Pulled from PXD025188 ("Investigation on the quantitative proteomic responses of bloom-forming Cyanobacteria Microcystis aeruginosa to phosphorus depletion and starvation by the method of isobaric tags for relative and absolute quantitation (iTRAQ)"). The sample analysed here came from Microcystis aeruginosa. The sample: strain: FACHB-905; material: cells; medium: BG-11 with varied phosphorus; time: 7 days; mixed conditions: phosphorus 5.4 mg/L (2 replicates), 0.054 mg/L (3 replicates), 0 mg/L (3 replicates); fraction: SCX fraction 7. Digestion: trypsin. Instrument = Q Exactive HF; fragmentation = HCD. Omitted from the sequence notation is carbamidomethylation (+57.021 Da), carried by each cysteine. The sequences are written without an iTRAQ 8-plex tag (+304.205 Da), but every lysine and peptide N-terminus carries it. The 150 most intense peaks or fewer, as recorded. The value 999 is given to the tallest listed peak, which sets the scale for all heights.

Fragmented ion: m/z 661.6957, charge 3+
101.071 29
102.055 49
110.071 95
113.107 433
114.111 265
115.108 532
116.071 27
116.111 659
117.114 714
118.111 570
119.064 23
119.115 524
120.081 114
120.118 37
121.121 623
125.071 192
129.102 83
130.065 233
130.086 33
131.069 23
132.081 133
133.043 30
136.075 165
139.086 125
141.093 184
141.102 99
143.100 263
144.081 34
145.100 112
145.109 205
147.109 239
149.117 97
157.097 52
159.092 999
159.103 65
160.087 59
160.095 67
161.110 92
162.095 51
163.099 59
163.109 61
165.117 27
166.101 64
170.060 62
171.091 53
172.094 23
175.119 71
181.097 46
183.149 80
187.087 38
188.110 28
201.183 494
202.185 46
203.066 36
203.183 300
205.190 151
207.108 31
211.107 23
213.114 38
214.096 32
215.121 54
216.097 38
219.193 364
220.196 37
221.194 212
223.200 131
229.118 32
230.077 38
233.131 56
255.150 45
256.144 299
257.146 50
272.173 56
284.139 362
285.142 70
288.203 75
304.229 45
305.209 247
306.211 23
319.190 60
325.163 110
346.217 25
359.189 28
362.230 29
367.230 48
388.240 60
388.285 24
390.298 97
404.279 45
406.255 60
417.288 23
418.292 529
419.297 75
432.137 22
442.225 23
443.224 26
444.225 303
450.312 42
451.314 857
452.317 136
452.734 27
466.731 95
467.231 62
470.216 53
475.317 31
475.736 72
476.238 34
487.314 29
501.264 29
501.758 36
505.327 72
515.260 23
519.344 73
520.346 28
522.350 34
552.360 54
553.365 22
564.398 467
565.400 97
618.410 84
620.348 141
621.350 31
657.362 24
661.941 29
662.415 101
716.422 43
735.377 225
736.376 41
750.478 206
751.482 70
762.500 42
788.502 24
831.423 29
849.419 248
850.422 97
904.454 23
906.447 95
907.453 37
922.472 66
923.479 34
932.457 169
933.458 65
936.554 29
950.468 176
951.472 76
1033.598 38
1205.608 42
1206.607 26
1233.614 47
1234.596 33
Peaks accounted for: {"451.314": "y1", "564.398": "y2", "750.478": "y3", "936.554": "y4", "1033.598": "y5", "418.292": "b1", "505.327": "b2", "620.348": "b3", "735.377": "b4", "849.419": "b5", "950.468": "b6", "1233.614": "b8", "367.230": "y3-NH3^2", "487.314": "b2-H2O", "932.457": "b6-H2O", "390.298": "a1", "922.472": "a6", "1205.608": "a8", "470.216": "int. PWW", "159.092": "W immonium", "305.209": "cleaved tag", "113.107": "reporter", "114.111": "reporter", "115.108": "reporter", "116.111": "reporter", "117.114": "reporter", "118.111": "reporter", "119.115": "reporter", "120.118": "reporter", "121.121": "reporter", "160.095": "W immonium isotope", "306.211": "cleaved tag isotope", "419.297": "b1 isotope", "452.317": "y1 isotope", "565.400": "y2 isotope", "621.350": "b3 isotope", "736.376": "b4 isotope", "751.482": "y3 isotope", "850.422": "b5 isotope", "923.479": "a6 isotope", "933.458": "b6-H2O isotope", "951.472": "b6 isotope", "1206.607": "a8 isotope"}
Hits: {"ISDDNTPWWLK": "99%"}
Modified residues: only the fixed ones
Elemental formula: C78[13C]14H139N21[15N]2O25
Calculated monoisotopic mass: 1982.0723 Da
Matched intensity: 53%
Bond coverage: 10 of 10
Protein match: DUF1816 domain-containing protein (MAE_51310, B0JX66)
Precursor neutral mass: 1982.065 Da
Residues the ladder does not order: none